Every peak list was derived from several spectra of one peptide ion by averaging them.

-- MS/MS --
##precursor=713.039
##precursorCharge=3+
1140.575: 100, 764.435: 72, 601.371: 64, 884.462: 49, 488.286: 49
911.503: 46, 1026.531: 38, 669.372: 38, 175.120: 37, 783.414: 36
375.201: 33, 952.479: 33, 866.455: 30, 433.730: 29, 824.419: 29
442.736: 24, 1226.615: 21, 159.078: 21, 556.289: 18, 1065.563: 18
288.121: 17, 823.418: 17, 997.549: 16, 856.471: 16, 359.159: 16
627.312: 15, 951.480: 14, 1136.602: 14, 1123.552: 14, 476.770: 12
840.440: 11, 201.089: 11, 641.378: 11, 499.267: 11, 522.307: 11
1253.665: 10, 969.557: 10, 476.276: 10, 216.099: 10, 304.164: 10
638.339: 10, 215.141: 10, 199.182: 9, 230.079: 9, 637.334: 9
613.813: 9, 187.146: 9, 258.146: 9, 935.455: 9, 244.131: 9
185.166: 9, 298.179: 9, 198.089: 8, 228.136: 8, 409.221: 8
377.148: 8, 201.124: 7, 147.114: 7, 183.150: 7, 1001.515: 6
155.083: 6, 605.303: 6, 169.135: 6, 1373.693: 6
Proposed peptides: {"VRNEGLNTLNDFYLLAER": "99%"}
Modifications: none; Monoisotopic mass: 2136.0964 Da; Bond coverage: 14 of 17; Species: Escherichia coli
Fragment annotation: 1140.575: y9; 764.435: y6; 601.371: y5; 884.462: b8; 488.286: y4; 911.503: y7; 1026.531: y8; 669.372: b6; 175.120: y1; 783.414: b7; 375.201: y3; 866.455: b8-H2O; 433.730: b8-H2O²⁺; 442.736: b8²⁺; 1226.615: b11; 556.289: b5; 997.549: b9; 856.471: a8; 1123.552: y9-NH3; 201.089: internal AE; 641.378: a6; 499.267: b4; 1253.665: y10; 969.557: a9; 216.099: internal NT; 304.164: y2; 215.141: internal TL; 230.079: internal ND; 613.813: b11²⁺; 187.146: internal TL-CO; 198.089: internal NT-H2O; 228.136: internal LN; 377.148: internal NDF; 605.303: b11-NH3²⁺; 1373.693: b12

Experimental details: Source organism: Escherichia coli. Fragmentation mode: HCD.